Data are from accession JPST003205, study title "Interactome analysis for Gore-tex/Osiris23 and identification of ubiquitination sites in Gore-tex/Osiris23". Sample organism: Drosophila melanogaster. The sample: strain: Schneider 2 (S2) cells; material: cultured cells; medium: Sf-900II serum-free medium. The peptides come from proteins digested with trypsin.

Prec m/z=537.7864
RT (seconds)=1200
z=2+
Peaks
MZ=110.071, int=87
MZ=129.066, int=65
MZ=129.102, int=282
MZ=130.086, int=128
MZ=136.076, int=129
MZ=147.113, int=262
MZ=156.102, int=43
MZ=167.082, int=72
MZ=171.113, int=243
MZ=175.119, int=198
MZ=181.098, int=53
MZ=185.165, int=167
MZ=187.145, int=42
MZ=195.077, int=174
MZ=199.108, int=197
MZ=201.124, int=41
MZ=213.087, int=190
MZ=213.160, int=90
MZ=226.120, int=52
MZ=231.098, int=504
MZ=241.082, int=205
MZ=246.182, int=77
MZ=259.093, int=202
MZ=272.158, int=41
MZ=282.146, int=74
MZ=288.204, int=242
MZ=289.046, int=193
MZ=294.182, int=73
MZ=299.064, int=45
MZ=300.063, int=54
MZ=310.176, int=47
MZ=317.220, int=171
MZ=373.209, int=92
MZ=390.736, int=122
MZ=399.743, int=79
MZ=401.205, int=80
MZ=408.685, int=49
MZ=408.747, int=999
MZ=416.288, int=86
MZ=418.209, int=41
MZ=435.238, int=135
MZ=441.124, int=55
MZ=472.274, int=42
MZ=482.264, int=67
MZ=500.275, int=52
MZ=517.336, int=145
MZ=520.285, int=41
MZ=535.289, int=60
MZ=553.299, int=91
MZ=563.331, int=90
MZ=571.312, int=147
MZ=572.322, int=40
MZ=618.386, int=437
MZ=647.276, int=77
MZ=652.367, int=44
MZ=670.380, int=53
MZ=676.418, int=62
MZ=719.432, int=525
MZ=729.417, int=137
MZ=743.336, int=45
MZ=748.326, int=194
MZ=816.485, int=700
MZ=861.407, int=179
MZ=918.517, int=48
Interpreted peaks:
mz,ion
129.10,y1-H2O
130.09,y1-NH3
147.11,y1
171.11,internal-VA
181.10,internal-PT-H2O
199.11,internal-PT
201.12,internal-TV
231.10,a2
241.08,b2-H2O
246.18,y2
259.09,b2
317.22,y3
373.21,internal-TTVA
399.74,y8-H2O^2+
401.21,internal-PTTT
408.75,y8^2+
416.29,y4
500.28,internal-PTTTV
517.34,y5
571.31,internal-PTTTVA
618.39,y6
719.43,y7
816.49,y8
Best match: EEPTTTVAVK, probability 99%
Mods: none | Monoisotopic mass: 1073.5605 Da | Precursor error: -2.1 ppm | Explained intensity: 60%